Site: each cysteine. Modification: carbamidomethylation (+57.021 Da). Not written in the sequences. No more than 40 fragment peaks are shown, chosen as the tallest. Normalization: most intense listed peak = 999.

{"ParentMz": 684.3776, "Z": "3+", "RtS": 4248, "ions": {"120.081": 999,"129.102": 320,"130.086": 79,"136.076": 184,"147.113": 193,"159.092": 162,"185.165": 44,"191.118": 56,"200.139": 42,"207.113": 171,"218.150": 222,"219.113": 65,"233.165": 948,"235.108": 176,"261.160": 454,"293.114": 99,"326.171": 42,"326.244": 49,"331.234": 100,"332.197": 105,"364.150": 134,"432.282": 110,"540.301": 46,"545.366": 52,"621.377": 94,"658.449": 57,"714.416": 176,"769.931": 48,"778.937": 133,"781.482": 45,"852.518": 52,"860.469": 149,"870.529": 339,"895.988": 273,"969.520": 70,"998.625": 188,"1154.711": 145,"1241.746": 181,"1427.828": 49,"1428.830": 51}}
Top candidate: LFAYEWSGVKPDILTLAK
How sure: high, 99%
Chemical formula: C99H151N21O26; Monoisotopic mass: 2050.1139 Da; Error: -1.4 ppm; Share of listed intensity explained: 98%; Bond coverage: 15 of 17; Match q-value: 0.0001; Source protein: Acetylornithine aminotransferase (argD, A0A857DKM6); Precursor neutral mass: 2050.111 Da; Order not fixed by the main ion series: G8-V9, P11-D12
Annotation: 120.081 Imm-F | 129.102 y1-18 | 130.086 y1-17 | 136.076 Imm-Y | 147.113 y1 | 159.092 Imm-W | 191.118 internal-FA-28 | 200.139 y2-18 | 207.113 internal-AY-28 | 218.150 y2 | 219.113 internal-FA | 233.165 a2 | 235.108 internal-AY | 261.160 b2 | 293.114 internal-YE | 326.171 internal-PDI | 331.234 y3 | 332.197 b3 | 364.150 internal-AYE | 432.282 y4 | 540.301 internal-PDILT | 545.366 y5 | 621.377 y12^2+ | 658.449 y6 | 714.416 y13^2+ | 769.931 y14-18^2+ | 778.937 y14^2+ | 852.518 y8-18 | 860.469 y15^2+ | 870.529 y8 | 895.988 y16^2+ | 969.520 y17^2+ | 998.625 y9 | 1154.711 y11 | 1241.746 y12 | 1427.828 y13 | 1428.830 y13 isotope

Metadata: The sample is from Dehalobacter restrictus. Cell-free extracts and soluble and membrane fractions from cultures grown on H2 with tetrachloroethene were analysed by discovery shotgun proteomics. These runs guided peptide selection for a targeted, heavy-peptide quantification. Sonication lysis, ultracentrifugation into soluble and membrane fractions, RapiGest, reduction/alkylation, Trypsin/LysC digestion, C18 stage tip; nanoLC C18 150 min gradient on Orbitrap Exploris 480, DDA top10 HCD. Protease used: trypsin. Data were collected with HCD fragmentation on Orbitrap Exploris 480.